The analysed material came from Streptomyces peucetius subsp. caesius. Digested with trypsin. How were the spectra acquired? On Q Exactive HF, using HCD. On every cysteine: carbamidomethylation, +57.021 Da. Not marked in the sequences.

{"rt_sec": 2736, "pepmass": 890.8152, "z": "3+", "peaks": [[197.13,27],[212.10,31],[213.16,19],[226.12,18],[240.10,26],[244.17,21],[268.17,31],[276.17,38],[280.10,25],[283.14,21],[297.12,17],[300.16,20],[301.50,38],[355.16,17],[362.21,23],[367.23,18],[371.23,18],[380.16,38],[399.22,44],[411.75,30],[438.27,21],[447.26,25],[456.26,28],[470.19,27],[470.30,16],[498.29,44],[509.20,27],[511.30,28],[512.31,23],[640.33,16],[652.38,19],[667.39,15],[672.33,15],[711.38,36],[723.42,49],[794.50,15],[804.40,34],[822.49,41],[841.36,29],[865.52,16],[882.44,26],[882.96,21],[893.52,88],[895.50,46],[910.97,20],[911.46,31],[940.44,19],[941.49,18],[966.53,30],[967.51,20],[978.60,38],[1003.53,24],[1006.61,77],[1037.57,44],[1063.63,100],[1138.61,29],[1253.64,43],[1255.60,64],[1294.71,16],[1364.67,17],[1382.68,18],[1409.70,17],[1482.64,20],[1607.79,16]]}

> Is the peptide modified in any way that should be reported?
Yes, the peptide is modified: deamidation on N16.

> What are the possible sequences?
RIGEPVAVALGPGAEN[Deamidated]TAAALAEHGAVK
Match confidence: 95%

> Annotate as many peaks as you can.
197.13: PV internal
212.10: GPG internal
226.12: PGA internal
268.17: PVA internal
283.14: GPGA internal
300.16: IGE internal
355.16: PGAE internal
362.21: b7²⁺
367.23: PVAV internal
411.75: b8²⁺
438.27: PVAVA internal
447.26: b9²⁺
456.26: b4
470.19: PGAEN[Deamidated] internal
511.30: y5
640.33: y6
652.38: b6
711.38: y7
723.42: b7
804.40: y17²⁺
822.49: b8
865.52: a9
893.52: b9
895.50: y9
966.53: y10
978.60: a10
1006.61: b10
1037.57: y11
1063.63: b11
1138.61: y12
1253.64: y13
1364.67: y14-H2O
1382.68: y14
1607.79: y17

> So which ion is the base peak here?
Assignment for m/z 1063.63: b11, i.e. the first 11 residues (RIGEPVAVALG), charge 1+.